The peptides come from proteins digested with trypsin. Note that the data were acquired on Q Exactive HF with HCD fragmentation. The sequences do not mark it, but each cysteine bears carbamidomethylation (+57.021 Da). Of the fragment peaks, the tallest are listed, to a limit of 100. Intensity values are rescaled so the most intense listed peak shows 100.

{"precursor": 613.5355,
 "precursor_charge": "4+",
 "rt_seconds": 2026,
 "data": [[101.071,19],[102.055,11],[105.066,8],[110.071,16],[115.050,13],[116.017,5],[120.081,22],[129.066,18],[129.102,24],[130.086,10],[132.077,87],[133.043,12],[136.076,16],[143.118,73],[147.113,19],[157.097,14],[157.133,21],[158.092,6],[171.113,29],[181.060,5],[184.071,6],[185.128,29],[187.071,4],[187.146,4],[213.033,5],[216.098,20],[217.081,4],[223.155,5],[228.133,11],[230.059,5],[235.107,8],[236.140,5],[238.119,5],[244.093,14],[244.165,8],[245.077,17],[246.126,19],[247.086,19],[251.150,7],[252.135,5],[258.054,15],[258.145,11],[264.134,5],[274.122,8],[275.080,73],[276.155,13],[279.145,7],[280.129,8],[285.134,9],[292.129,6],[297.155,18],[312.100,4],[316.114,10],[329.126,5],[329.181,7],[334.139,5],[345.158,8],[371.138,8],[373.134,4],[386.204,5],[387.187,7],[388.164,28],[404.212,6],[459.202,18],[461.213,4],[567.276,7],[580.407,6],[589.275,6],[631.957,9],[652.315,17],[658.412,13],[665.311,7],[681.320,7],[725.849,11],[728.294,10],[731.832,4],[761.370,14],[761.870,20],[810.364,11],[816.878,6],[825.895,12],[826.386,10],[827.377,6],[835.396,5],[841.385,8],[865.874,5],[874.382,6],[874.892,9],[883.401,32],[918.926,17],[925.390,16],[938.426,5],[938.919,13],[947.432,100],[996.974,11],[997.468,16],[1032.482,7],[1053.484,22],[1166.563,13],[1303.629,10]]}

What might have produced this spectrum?
NCLAVGADEAFHIKDENYQEK - 0.99

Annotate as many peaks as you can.
* 147.113 = y1
* 276.155 = y2
* 404.212 = y3
* 567.276 = y4
* 681.320 = y5
* 810.364 = y6
* 925.390 = y7
* 1053.484 = y8
* 1166.563 = y9
* 1303.629 = y10
* 652.315 = y10(2+)
* 725.849 = y11(2+)
* 761.370 = y12(2+)
* 825.895 = y13(2+)
* 883.401 = y14(2+)
* 589.275 = y14(3+)
* 918.926 = y15(2+)
* 947.432 = y16(2+)
* 631.957 = y16(3+)
* 996.974 = y17(2+)
* 1032.482 = y18(2+)
* 275.080 = b2
* 388.164 = b3
* 459.202 = b4
* 129.102 = y1-H2O
* 130.086 = y1-NH3
* 258.145 = y2-H2O
* 386.204 = y3-H2O
* 387.187 = y3-NH3
* 816.878 = y13-H2O(2+)
* 874.892 = y14-NH3(2+)
* 938.426 = y16-H2O(2+)
* 938.919 = y16-NH3(2+)
* 258.054 = b2-NH3
* 371.138 = b3-NH3
* 247.086 = a2
* 129.066 = int GA
* 143.118 = int AV-CO
* 157.097 = int VG
* 157.133 = int LA-CO
* 171.113 = int AV
* 185.128 = int LA
* 187.071 = int AD
* 216.098 = int EN-CO
* 217.081 = int DE-CO
* 223.155 = int HI-CO
* 228.133 = int AVG
* 244.093 = int EN
* 245.077 = int DE
* 246.126 = int CL-CO
* 251.150 = int HI
* 264.134 = int YQ-CO
* 274.122 = int CL
* 285.134 = int FH
* 292.129 = int YQ
* 316.114 = int ADE
* 345.158 = int CLA
* 373.134 = int GADE
* 101.071 = immonium Q
* 102.055 = immonium E
* 110.071 = immonium H
* 120.081 = immonium F
* 133.043 = immonium C(cam)
* 136.076 = immonium Y
* 761.870 = y12(2+) iso1
* 997.468 = y17(2+) iso1

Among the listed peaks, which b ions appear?
b2, b3 and b4.

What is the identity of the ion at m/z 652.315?
The peak at m/z 652.315 is y10(2+): the last 10 residues (HIKDENYQEK), charge 2+.

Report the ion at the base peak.
The signal at m/z 947.432 corresponds to y16(2+), namely the last 16 residues (GADEAFHIKDENYQEK), charge 2+.